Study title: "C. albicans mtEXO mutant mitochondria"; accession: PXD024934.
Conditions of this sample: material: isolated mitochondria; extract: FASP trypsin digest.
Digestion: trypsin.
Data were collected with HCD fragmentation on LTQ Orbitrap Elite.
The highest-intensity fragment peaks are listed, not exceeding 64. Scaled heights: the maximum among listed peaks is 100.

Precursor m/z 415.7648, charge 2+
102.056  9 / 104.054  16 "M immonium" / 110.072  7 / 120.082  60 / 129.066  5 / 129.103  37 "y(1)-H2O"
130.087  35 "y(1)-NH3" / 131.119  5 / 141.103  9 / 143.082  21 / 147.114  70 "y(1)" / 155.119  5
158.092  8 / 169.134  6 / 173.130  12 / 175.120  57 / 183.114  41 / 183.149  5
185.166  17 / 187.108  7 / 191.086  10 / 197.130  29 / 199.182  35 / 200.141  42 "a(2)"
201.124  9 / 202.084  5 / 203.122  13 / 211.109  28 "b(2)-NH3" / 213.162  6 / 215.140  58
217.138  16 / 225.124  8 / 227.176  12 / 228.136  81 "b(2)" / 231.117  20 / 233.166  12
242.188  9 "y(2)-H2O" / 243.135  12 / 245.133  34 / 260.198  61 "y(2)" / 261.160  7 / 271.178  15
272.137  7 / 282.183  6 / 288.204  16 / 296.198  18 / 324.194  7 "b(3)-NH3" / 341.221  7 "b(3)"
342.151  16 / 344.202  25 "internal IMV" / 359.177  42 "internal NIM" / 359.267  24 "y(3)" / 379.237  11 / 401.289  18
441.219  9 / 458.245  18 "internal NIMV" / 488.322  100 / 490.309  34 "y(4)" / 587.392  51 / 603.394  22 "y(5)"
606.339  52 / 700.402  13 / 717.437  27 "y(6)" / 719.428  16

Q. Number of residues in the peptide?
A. 7 residues long.

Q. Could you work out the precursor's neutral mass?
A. 829.515 Da = 2 × (m/z − 1.00728).

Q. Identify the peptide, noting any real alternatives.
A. LNIMVIK
Confidence in the match: 99%
Could also be: none

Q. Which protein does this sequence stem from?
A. T-complex protein 1 subunit delta (CAALFM_C402780WA, A0A1D8PLN3), residues 324 to 330.